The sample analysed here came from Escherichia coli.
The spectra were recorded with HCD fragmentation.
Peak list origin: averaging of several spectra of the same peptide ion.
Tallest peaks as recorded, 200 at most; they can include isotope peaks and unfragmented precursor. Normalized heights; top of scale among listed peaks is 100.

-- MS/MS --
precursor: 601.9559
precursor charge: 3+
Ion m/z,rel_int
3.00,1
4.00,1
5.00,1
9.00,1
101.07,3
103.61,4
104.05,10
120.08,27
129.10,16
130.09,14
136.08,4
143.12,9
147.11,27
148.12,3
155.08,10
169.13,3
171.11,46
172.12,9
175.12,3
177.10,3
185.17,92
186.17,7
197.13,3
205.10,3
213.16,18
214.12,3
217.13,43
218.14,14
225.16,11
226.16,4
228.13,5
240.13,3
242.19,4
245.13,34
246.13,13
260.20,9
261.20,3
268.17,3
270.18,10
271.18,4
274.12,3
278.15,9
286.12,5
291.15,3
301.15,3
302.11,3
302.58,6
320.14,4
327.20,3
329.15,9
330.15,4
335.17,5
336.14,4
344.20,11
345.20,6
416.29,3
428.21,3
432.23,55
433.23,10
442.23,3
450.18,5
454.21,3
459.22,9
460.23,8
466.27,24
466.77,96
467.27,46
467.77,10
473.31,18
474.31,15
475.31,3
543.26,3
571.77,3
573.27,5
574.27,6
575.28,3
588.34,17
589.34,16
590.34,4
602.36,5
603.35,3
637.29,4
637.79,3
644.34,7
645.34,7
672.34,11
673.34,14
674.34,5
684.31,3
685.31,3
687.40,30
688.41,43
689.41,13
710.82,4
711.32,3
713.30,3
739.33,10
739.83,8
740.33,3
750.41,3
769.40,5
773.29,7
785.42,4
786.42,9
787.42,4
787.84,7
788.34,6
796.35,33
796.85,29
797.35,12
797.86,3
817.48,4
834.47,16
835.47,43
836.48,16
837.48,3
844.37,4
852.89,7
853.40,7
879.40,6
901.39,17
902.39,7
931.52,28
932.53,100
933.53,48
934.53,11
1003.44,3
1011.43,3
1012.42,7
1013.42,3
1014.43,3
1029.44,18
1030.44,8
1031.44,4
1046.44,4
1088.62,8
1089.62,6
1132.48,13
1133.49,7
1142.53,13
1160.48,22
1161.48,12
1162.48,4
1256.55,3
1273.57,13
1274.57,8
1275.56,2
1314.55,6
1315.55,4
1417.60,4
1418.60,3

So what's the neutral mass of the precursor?
That works out to 1802.846 Da: (m/z − 1.00728) × 3.

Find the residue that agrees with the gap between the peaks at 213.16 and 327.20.
The step is 114.04; asparagine (N) has residue mass 114.04 and matches it.

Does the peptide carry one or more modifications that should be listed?
Yes, this peptide carries a sodium ion in place of a proton on E13.

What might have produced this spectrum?
VINGFMIQGGGFEPGMK plus a sodium ion in place of a proton (+21.982 Da), site not determined [99%]

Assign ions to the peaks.
101.07,Q immonium
104.05,M immonium
120.08,F immonium
129.10,y1-H2O
130.09,y1-NH3
147.11,y1
148.12,y1 13C
185.17,a2
186.17,a2 13C
213.16,b2
278.15,y2
286.12,PGM internal
327.20,b3
335.17,y3
336.14,GFM internal
432.23,y4
433.23,y4 13C
450.18,NGFM internal
571.77,y11(2+)
637.29,y12(2+)
637.79,y12(2+) 13C
710.82,y13(2+)
711.32,y13(2+) 13C
739.33,y14(2+)
739.83,y14(2+) 13C
740.33,y14(2+) 13C2
787.84,y15-NH3(2+)
788.34,y15-NH3(2+) 13C
796.35,y15(2+)
796.85,y15(2+) 13C
797.35,y15(2+) 13C2
797.86,y15(2+) 13C3
844.37,y8
852.89,y16(2+)
853.40,y16(2+) 13C
901.39,y9
902.39,y9 13C
1011.43,y10-H2O
1012.42,y10-NH3
1013.42,y10-NH3 13C
1014.43,y10-NH3 13C2
1029.44,y10
1030.44,y10 13C
1031.44,y10 13C2
1142.53,y11
1256.55,y12-NH3
1273.57,y12
1274.57,y12 13C
1275.56,y12 13C2

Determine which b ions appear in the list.
b2 and b3.

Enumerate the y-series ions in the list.
y1, y2, y3, y4, y8, y9, y10, y11, y12, y13, y14, y15 and y16.

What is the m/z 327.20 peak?
It is b3 at m/z 327.20: the first 3 residues (VIN), charge 1+.